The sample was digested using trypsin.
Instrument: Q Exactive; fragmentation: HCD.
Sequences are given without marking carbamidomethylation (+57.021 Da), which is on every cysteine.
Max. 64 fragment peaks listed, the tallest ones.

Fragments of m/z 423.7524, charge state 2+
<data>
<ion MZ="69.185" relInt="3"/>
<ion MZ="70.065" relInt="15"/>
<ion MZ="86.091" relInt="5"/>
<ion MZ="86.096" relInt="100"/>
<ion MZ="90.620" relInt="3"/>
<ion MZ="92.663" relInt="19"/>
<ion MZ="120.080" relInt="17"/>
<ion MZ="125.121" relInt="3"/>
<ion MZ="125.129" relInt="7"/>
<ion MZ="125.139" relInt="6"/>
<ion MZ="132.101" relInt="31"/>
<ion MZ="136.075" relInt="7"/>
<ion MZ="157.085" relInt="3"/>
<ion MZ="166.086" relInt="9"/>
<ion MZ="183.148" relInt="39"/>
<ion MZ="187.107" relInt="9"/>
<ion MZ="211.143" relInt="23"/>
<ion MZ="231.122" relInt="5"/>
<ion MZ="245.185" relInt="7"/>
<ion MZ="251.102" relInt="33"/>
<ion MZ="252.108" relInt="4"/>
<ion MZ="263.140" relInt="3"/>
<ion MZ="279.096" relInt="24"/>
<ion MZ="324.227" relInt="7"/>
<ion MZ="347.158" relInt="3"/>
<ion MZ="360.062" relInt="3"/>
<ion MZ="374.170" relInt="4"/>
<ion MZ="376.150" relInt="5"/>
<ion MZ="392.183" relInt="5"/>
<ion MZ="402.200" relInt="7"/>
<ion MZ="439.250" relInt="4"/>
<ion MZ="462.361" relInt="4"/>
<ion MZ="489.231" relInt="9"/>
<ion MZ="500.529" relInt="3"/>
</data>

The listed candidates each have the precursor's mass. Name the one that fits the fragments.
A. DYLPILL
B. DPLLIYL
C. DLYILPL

The answer is A. Matched b and y ions per candidate: 5 for A, 2 for B and 2 for C.

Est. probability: 0.95
Identified fragments:
70.065: immonium P
86.096: immonium L/I
132.101: y1
136.075: immonium Y
183.148: int(LP-CO)
211.143: int(LP)
245.185: y2
251.102: a2
279.096: b2
324.227: int(LPI)
374.170: b3-H2O
392.183: b3
489.231: b4